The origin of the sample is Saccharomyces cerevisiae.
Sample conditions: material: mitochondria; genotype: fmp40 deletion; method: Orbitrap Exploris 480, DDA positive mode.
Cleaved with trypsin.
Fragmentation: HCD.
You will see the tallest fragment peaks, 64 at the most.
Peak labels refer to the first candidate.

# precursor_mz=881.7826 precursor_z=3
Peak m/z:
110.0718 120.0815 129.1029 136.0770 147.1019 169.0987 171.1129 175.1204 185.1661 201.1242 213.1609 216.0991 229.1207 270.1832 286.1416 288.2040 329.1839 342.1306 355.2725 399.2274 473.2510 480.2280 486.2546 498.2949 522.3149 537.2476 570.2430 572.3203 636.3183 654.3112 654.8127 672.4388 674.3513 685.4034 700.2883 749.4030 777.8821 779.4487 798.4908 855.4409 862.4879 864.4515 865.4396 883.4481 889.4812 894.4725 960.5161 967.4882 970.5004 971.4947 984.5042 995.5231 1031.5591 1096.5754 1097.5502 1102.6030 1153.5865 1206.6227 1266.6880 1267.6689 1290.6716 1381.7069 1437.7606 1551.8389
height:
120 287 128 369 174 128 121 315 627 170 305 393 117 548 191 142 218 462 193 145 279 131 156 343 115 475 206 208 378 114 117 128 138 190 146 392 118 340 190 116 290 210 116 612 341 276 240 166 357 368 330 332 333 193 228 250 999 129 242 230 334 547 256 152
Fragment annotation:
175.1204 → y1
473.2510 → y5-CH4SO
480.2280 → y4
537.2476 → y5
572.3203 → y6-CH4SO
636.3183 → y6
654.3112 → b12-H2O²⁺
654.8127 → b12-NH3²⁺
685.4034 → y7-CH4SO
749.4030 → y7
798.4908 → y8-CH4SO
862.4879 → y8
967.4882 → b9-NH3
984.5042 → b9
Candidates:
1. QALKDADIEPEDIDEVILVGGM[Oxidation]TR: probable
Modified residues: oxidation on M22 | Molecular formula: C112H187N29O42S | Calculated monoisotopic mass: 2642.3109 Da | Precursor error: +5.7 ppm | Intensity explained: 21% | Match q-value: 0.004 | Precursor neutral mass: 2642.326 Da